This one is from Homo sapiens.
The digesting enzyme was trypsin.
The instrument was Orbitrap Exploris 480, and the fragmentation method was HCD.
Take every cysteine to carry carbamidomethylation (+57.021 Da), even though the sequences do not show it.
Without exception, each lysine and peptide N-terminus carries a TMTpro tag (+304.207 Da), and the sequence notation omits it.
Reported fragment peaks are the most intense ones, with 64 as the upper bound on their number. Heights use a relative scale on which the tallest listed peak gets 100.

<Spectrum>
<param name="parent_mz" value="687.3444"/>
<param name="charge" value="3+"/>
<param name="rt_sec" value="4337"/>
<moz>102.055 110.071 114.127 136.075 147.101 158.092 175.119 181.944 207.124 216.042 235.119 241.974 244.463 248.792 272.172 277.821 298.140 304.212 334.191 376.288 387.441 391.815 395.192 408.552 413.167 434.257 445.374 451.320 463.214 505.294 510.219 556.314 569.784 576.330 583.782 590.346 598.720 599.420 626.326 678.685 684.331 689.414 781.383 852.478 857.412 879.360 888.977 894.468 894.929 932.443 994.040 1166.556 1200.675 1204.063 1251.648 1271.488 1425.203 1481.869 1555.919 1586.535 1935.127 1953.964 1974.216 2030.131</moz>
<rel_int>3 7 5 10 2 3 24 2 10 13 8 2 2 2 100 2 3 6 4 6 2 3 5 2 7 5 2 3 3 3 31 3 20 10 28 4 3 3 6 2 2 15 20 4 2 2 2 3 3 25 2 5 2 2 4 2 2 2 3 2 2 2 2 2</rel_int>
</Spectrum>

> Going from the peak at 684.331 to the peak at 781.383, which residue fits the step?
Delta = 97.052; match: proline (P) (residue mass 97.053).

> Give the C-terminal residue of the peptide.
Arginine, i.e. R.

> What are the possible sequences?
EAALY[+79.9663]PHLPPEADPR (confident, 99%)

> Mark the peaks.
102.055  immonium E
110.071  immonium H
136.075  immonium Y
158.092  y1-NH3
175.119  y1
207.124  int(PH-CO)
216.042  immonium Y(ph)
235.119  int(PH)
272.172  y2
298.140  int(PEA)
395.192  int(PPEA)
413.167  int(PEAD)
434.257  b1
505.294  b2
510.219  int(PPEAD)
576.330  b3
583.782  b7^2
684.331  y6
689.414  b4
781.383  y7
894.468  y8
894.929  b13^2
932.443  b5
1166.556  b7

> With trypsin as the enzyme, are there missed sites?
There are none.

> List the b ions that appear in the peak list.
b1, b2, b3, b4, b5, b7 and b13.

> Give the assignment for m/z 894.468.
The ion observed at m/z 894.468 is y8. It represents the last 8 residues (LPPEADPR), charge 1+.